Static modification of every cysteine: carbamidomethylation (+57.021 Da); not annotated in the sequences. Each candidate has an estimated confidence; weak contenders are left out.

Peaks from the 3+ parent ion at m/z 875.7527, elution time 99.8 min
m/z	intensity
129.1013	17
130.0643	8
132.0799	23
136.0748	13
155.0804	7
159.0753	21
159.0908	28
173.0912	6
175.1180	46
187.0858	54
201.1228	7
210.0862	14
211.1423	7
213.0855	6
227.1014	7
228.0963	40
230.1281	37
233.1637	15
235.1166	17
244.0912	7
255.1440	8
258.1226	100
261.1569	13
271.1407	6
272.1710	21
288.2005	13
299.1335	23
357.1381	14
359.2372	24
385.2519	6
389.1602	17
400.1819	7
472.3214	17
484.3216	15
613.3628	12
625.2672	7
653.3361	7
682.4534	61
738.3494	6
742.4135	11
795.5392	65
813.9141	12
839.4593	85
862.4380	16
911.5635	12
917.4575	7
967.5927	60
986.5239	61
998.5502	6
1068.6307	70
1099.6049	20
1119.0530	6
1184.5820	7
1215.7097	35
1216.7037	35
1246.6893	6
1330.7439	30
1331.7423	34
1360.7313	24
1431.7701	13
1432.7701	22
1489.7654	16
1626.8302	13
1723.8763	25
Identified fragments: 175.1180 -> y1 +R, 272.1710 -> y2 +P, 385.2519 -> y3 +L, 484.3216 -> y4 +V, 613.3628 -> y5 +E, 742.4135 -> y6 +E, 839.4593 -> y7 +P, 986.5239 -> y8 +F, 1099.6049 -> y9 +I, 1246.6893 -> y10 +F, 1360.7313 -> y11 +N, 1489.7654 -> y12 +E, 1626.8302 -> y13 +H, 813.9141 -> y13++, 1723.8763 -> y14 +P, 862.4380 -> y14++, 1119.0530 -> y19++, 1184.5820 -> y20++ +M, 258.1226 -> b2 +AW, 389.1602 -> b3 +M, 255.1440 -> y2-NH3, 917.4575 -> y15-H2O++, 230.1281 -> a2, 211.1423 -> int. LP, 227.1014 -> int. PE, 233.1637 -> int. FI-CO, 235.1166 -> int. PH, 244.0912 -> int. QD, 261.1569 -> int. FI, 271.1407 -> int. AAQ, 625.2672 -> int. PHENF, 738.3494 -> int. PHENFI, 159.0908 -> imm. W
Sequences that fit:
#1 AWMAAQDQPHENFIFPEEVLPR - 0.99
Molecular formula: C120H173N31O34S
Calculated mass: 2624.2482 Da
Precursor mass error: -4.5 ppm
Matched intensity: 47%
Protein's organism: Phaeocystis antarctica
Neutral mass: 2624.236 Da
Order taken from the database: A1-W2, A4-Q8

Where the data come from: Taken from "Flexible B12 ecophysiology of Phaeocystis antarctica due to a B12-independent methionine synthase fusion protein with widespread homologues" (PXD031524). Source species: Phaeocystis antarctica. The proteins were cleaved with trypsin. Instrument: Q Exactive.